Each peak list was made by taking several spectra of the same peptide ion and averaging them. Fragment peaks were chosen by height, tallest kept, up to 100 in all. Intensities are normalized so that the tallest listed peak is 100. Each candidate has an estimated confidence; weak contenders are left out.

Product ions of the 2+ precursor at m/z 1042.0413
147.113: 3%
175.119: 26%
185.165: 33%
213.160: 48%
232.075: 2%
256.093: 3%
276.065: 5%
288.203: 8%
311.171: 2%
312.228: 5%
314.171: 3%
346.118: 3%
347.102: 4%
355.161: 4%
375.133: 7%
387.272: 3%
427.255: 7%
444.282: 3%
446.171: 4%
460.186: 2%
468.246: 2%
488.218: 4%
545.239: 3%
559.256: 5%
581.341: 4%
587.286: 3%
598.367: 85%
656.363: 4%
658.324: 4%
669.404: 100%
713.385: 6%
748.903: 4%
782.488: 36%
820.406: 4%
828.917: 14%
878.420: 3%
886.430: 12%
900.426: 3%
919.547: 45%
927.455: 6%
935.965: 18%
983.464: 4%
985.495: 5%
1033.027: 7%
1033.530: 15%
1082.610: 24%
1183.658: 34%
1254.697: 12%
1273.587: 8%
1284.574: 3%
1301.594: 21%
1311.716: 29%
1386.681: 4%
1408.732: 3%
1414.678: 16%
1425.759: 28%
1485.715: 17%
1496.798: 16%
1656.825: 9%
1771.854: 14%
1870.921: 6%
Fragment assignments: 669.404 [y6+], 598.367 [y5+], 213.160 [b2+], 919.547 [y8+], 782.488 [y7+], 1183.658 [y10+], 185.165 [a2+], 1311.716 [y12+], 1425.759 [y13+], 175.119 [y1+], 1082.610 [y9+], 1301.594 [b12+], 935.965 [y17++], 1485.715 [b14+], 1414.678 [b13+], 1496.798 [y14+], 1033.530 [p-NH3++], 828.917 [y15++], 1771.854 [y16+], 886.430 [y16++], 1254.697 [y11+], 1656.825 [y15+], 288.203 [y2+], 1273.587 [a12+], 1033.027 [p-H2O++], 427.255 [b4+], 375.133 [VDC(cam) internal], 1870.921 [y17+], 713.385 [y13++], 927.455 [y17-NH3++], 985.495 [y18++], 312.228 [b3+], 276.065 [DC(cam) internal], 820.406 [y15-NH3++], 983.464 [b10-H2O+], 748.903 [y14++], 347.102 [DC(cam)A internal], 581.341 [y5-NH3+], 656.363 [y12++], 1386.681 [a13+], 446.171 [VDC(cam)A internal], 658.324 [b6+], 1284.574 [b12-NH3+], 1408.732 [y13-NH3+], 900.426 [b9+], 314.171 [VVD internal], 387.272 [y3+], 587.286 [b5+], 346.118 [C(cam)AN internal], 311.171 [PNV internal], 232.075 [C(cam)A internal]
ID: IVVDC(cam)ANGATYHIAPNVLR
Match confidence: 99%
Modified residues: carbamidomethylation on C5
Matched intensity: 96%
Bond coverage: 17 of 18
Taxon: Escherichia coli

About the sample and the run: The sample is from Escherichia coli. Tandem mass spectra were obtained by HCD.